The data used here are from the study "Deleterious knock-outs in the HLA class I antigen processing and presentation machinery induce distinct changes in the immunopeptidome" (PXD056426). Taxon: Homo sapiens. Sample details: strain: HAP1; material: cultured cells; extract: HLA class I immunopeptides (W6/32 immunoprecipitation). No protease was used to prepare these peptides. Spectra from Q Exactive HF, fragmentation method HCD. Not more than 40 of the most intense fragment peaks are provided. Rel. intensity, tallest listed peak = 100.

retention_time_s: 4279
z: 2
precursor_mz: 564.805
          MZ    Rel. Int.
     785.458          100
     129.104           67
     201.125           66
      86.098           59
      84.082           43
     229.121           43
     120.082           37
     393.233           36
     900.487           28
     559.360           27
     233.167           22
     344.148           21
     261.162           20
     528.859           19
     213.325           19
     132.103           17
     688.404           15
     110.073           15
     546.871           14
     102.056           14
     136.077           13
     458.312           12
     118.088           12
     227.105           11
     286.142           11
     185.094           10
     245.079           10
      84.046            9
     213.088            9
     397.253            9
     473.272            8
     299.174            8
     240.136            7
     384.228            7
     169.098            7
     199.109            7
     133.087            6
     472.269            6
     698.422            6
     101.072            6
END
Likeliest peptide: VEDPETGLRL (99%)
Molecular formula: C48H81N13O18
Calculated monoisotopic mass: 1127.5823 Da
Intensity explained: 59%
Cleavages seen: 6 of 9
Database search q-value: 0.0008
Taxon: Homo sapiens
Observed mass: 1127.595 Da
Order not fixed by the main ion series: V1-E2, G7-R9
Fragment annotation: 785.458 y7, 201.125 a2, 86.098 imm. L/I, 229.121 b2, 393.233 y7(2+), 900.487 y8, 559.360 y5, 344.148 b3, 132.103 y1, 688.404 y6, 102.056 imm. E, 458.312 y4, 227.105 int. PE, 185.094 int. DP-CO, 245.079 int. ED, 84.046 imm. E-H2O, 213.088 int. DP, 384.228 y7-H2O(2+), 199.109 int. PE-CO